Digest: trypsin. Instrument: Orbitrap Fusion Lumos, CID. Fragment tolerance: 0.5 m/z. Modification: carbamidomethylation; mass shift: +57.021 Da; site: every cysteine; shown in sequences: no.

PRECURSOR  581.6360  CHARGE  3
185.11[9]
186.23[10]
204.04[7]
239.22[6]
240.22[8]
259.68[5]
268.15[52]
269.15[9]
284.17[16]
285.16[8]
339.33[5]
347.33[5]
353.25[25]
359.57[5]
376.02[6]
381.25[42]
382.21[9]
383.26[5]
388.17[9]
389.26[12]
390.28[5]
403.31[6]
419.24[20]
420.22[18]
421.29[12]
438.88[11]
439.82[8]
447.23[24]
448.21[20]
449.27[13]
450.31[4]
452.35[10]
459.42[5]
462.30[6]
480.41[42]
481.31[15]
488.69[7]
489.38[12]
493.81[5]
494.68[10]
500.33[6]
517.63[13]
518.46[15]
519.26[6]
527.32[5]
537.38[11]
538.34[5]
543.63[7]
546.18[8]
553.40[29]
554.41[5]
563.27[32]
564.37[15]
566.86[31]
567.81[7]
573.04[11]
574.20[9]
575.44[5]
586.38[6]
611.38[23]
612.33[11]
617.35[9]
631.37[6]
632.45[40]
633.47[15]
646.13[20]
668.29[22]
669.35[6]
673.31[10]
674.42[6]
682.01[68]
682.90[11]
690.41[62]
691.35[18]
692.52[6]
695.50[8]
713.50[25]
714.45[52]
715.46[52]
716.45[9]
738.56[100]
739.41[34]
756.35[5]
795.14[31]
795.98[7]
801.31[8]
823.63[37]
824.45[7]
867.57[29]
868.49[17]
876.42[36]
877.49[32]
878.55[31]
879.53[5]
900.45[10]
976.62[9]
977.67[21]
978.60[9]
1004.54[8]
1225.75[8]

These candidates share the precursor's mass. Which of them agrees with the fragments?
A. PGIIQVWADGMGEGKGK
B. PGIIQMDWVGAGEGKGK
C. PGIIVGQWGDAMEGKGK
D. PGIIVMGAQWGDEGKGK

Answer: D, PGIIVMGAQWGDEGKGK. Looking at matched b and y ions, we get 18 for A, 15 for B, 14 for C and 24 for D.

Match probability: 0.99
Identified fragments:
204.04	y2+
240.22	a3+
259.68	y5++
268.15	b3+
353.25	a4+ or y10-H2O+++
381.25	b4+
382.21	b4+ iso1
389.26	y4+
438.88	y8++
452.35	a5+
462.30	b5-H2O+
480.41	b5+
481.31	b5+ iso1
493.81	y9-H2O++
500.33	y5-H2O+
518.46	b10-H2O++ or y5+
527.32	b10++
566.86	y11++
611.38	b6+
612.33	b6+ iso1
632.45	y12++
668.29	b7+
669.35	b7+ iso1
682.01	y13++
690.41	y7+
691.35	y7+ iso1
738.56	y14++
795.14	y15++
823.63	y16++
867.57	b9+
868.49	b9+ iso1
876.42	y8+
1004.54	y9+
1225.75	b12+